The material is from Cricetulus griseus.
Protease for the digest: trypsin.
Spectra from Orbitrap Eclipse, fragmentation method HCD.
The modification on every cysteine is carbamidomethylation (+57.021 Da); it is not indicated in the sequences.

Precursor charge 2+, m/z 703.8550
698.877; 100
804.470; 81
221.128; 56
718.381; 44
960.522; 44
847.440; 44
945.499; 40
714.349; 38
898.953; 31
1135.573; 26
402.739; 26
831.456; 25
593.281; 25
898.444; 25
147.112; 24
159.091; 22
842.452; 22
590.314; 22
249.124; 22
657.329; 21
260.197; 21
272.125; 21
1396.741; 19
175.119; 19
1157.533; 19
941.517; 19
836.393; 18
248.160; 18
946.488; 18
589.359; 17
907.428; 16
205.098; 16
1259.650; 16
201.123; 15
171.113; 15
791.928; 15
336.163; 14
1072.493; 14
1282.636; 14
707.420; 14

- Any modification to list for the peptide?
  Nope.

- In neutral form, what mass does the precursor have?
  First m/z − 1.00728, then × 2: 1405.695 Da.

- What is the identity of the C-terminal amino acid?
  K (lysine).

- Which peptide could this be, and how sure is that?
  FGGGQLEESLELK (good)

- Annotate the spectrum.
  960.522	y8
847.440	y7
147.112	y1
260.197	y2
589.359	y5
205.098	b2
1259.650	y12

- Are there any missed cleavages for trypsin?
  None.

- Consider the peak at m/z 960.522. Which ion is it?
  m/z 960.522: y8, the last 8 residues (LEESLELK), charge 1+.